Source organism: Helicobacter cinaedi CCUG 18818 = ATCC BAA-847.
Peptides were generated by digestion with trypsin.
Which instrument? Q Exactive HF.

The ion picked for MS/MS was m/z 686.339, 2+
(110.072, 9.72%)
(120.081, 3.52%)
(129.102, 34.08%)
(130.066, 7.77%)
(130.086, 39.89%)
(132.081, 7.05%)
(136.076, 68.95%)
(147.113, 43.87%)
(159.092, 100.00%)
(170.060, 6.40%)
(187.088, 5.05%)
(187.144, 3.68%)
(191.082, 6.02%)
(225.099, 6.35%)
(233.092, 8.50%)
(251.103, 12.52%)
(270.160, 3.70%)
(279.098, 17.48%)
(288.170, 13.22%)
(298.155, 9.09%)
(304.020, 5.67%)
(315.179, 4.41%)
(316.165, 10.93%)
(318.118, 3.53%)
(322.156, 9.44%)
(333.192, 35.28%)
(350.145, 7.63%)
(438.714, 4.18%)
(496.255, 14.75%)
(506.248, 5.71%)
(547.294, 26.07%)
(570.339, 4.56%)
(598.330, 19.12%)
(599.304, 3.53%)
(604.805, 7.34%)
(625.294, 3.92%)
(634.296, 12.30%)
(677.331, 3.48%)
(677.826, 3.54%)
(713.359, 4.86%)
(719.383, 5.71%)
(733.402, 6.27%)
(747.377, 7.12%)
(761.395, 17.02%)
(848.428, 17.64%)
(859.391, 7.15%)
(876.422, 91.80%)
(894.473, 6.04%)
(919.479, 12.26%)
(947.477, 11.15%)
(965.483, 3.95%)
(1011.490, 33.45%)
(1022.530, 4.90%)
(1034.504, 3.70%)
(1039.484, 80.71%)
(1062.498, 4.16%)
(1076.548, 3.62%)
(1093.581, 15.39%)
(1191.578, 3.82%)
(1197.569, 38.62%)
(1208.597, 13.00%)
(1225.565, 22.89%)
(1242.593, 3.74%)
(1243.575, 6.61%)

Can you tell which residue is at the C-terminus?
Residue: lysine (K).

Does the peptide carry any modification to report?
No, there is none to report.

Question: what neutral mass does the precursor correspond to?
It comes to 1370.663 Da, via (m/z − 1.00728) × 2.

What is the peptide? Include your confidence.
YDAQRLEYWK 99%

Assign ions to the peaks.
159.092	W immonium
876.422	b7
1039.484	b8
136.076	Y immonium
147.113	y1
130.086	y1-NH3
1197.569	a9
333.192	y2
129.102	y1-H2O
1011.490	a8
547.294	y8²⁺
1225.565	b9
848.428	a7
279.098	b2
1093.581	y8
496.255	y3
1208.597	y9
251.103	a2
634.296	b5
316.165	y2-NH3
604.805	y9²⁺
859.391	b7-NH3
747.377	b6
719.383	a6
315.179	y2-H2O
438.714	b7²⁺
625.294	y4
1191.578	y9-NH3
1076.548	y8-NH3
677.826	p-NH3²⁺
677.331	p-H2O²⁺

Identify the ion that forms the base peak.
The ion W immonium gives the peak at m/z 159.092; it corresponds to the immonium ion of tryptophan.